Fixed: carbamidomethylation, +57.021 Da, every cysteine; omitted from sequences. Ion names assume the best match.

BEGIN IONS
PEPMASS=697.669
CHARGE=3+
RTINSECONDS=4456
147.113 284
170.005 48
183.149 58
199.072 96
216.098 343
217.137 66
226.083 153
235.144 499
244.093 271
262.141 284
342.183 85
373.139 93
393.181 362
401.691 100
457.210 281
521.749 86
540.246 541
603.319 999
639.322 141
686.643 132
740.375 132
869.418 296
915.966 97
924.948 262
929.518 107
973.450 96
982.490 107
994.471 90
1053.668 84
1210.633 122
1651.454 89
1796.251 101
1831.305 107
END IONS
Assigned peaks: 147.11 [y1 +K]; 262.14 [y2 +D]; 393.18 [y3 +M]; 603.32 [y5 +PL]; 740.38 [y6 +H]; 869.42 [y7 +E]; 982.49 [y8 +I]; 1210.63 [y10 +LD]; 244.09 [b2 +NE]; 373.14 [b3 +E]; 994.47 [b8]; 226.08 [b2-H2O]; 216.10 [a2]; 342.18 [int(PLM)]; 457.21 [int(PLMD)]
Suggested sequence: NEEENHKLDIEHPLMDK
Match probability: 99%
Mods: none | Share of listed intensity explained: 59% | Bond coverage: 11 of 16 | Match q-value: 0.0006 | Order taken from the database: N1-E2, E4-K7, P13-L14

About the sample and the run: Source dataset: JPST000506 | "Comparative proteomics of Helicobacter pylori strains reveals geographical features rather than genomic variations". The sample: organism: Helicobacter pylori. Proteolysis was carried out with trypsin.